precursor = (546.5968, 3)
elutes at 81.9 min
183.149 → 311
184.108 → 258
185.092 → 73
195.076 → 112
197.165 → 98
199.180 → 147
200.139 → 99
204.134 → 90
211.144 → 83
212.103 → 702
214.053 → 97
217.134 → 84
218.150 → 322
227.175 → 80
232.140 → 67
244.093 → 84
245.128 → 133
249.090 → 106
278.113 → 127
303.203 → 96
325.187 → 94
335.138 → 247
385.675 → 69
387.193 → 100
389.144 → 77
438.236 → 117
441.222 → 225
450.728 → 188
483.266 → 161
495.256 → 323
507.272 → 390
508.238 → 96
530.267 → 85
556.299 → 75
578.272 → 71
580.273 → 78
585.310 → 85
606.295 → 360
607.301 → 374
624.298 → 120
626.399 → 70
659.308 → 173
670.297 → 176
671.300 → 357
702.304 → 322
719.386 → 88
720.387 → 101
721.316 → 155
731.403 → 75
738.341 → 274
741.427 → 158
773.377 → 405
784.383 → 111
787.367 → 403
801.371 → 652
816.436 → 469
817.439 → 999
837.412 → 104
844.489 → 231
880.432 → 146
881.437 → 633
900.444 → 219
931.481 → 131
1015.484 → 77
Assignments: 200.139 [y2-H2O], 218.150 [y2], 244.093 [int. EGG], 278.113 [int. GGY], 438.236 [y4], 450.728 [b8²⁺], 495.256 [y5], 606.295 [y6-H2O], 624.298 [y6], 702.304 [b6], 721.316 [y7-NH3], 738.341 [y7], 773.377 [a7], 801.371 [b7], 837.412 [y8], 900.444 [b8]
Putative peptide: KLASYDVVNEGGYAK with an aluminium ion in place of three protons (+23.958 Da) (unlocalised)
Confidence: highly likely, 90%
From protein: Chaperone protein DnaK (dnaK, Q8KEP3); Location: 85-99; Species: Chlorobaculum tepidum

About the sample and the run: Sample origin: Chlorobaculum tepidum TLS. Sample conditions: material: whole cell lysate; time: 40 hours post incubation. Proteins were digested with trypsin. The spectra were recorded with HCD fragmentation.